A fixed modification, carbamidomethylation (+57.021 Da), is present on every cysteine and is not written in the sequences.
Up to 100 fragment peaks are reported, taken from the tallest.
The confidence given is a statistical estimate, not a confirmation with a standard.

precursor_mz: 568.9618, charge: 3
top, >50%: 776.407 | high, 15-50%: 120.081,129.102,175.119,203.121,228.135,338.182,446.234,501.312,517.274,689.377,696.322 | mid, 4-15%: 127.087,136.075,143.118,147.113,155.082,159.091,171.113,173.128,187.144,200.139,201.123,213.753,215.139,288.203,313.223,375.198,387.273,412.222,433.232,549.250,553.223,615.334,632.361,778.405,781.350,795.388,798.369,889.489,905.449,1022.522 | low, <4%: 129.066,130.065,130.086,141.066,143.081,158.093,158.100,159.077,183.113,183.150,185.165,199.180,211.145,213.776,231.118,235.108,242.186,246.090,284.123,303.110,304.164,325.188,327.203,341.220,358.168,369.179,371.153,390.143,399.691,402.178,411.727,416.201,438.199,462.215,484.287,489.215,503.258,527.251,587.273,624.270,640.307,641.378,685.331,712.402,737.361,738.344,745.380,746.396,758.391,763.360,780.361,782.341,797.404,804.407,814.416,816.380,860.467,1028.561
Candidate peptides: {"QATK(carb)DAGTISGMNVLR": "90%"}
Modified residues: carbamylation on K4
Molecular formula: C69H121N23O25S
Calculated monoisotopic mass: 1703.8625 Da
Error: +0.6 ppm
Matched intensity: 36%
Organism: Dreissena polymorpha
Order taken from the database: Q1-D5, A6-G7
Fragment ions:
ion	m/z
y1-NH3	158.093
y1	175.119
b3-NH3	284.123
y2	288.203
internal GMN	303.110
internal NVL	327.203
b7 2+	358.168
y3	387.273
internal SGMN	390.143
b8-H2O 2+	399.691
internal GMNV	402.178
y4-NH3	484.287
y4	501.312
b5	587.273
y5-NH3	615.334
y5	632.361
b6-H2O	640.307
y6	689.377
y7-H2O	758.391
y7	776.407
b8-H2O	798.369
b8	816.380
y8	889.489

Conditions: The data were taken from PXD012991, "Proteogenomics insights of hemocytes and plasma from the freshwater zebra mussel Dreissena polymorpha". The sample under study is from Dreissena polymorpha. Protein cleavage by trypsin. Spectra from Q Exactive.